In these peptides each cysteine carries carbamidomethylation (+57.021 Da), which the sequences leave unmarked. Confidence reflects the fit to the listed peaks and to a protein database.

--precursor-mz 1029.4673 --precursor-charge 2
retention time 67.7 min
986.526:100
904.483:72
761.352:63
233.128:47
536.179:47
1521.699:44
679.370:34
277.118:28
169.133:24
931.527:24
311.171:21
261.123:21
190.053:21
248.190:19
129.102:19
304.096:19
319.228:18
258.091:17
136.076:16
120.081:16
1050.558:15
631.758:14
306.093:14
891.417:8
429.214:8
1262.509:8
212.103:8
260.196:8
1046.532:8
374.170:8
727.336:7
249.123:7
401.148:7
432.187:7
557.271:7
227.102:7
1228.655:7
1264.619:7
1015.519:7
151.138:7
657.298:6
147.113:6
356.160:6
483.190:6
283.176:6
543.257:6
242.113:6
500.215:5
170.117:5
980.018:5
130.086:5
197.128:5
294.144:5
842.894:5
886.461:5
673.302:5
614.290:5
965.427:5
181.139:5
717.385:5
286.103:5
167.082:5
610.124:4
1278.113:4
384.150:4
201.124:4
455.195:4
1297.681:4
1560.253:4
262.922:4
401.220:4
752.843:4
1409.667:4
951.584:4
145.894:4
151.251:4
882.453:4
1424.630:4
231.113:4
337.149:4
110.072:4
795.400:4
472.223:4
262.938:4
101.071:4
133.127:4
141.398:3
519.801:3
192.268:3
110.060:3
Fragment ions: y_1 +K = 147.113 | y_2 +L = 260.196 | y_6 = 717.385 | y_9 +PAT = 986.526 | y_11 +YD = 1264.619 | y_13 +PC = 1521.699 | y_13^2+ = 761.352 | y_15^2+ +PY = 891.417 | b_2 +EF = 277.118 | b_3 +P = 374.170 | y_1-H2O = 129.102 | y_1-NH3 = 130.086 | y_13-NH3^2+ = 752.843 | b_3-H2O = 356.160 | a_2 = 249.123 | internal PCYD = 536.179 | imm. F = 120.081 | imm. Y = 136.076
Suggested sequence: EFPYPCYDPATREGDLK, probability 0.99
Elemental formula: C92H132N22O30S
Precursor mass error: +0.0 ppm
Matched intensity: 37%
Backbone bonds with an ion: 8 of 16
From protein: Granzyme A (GZMA, P12544)
Residues: 100-116
Order taken from the database: E1-F2, P5-C6, Y7-D8, P9-T11, R12-D15

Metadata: Taxon: Homo sapiens. Sample conditions: material: T lymphocyte nuclei; extract: TiO2 phosphopeptide enrichment; silac mix: resting vs IL-2 stimulated 5 min. The proteins were cleaved with trypsin. The method of fragmentation was HCD.